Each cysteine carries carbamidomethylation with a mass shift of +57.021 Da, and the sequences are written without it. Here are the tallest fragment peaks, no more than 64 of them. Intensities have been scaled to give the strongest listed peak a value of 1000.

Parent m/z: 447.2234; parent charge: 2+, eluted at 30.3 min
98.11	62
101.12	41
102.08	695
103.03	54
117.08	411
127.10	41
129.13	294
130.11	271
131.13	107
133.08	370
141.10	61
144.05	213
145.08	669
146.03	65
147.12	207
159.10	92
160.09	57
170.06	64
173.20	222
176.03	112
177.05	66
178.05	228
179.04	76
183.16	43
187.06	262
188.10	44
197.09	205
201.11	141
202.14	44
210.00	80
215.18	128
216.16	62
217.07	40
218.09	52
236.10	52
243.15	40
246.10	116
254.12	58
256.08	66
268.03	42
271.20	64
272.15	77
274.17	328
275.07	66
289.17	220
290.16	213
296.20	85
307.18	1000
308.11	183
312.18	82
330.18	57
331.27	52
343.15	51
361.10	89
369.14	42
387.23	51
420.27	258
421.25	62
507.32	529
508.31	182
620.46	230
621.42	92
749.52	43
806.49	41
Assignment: SGEISLCK [0.99]
Mods: only the fixed ones | Chemical formula: C36H64N10O14S | Mass error: -0.2 ppm | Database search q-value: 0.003 | Precursor neutral mass: 892.432 Da | Termini: one end was not made by the enzyme
Ions assigned: 147.12 y1, 307.18 y2, 420.27 y3, 507.32 y4, 620.46 y5, 749.52 y6, 806.49 y7, 145.08 b2, 274.17 b3, 387.23 b4, 129.13 y1-H2O, 289.17 y2-H2O, 127.10 b2-H2O, 256.08 b3-H2O, 369.14 b4-H2O, 117.08 a2, 246.10 a3, 421.25 y3 isotope, 508.31 y4 isotope, 621.42 y5 isotope

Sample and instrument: Digestion of the proteins employed trypsin. The peptide ions were fragmented by HCD. Fragments were measured at unit resolution, so match them within 0.5 m/z.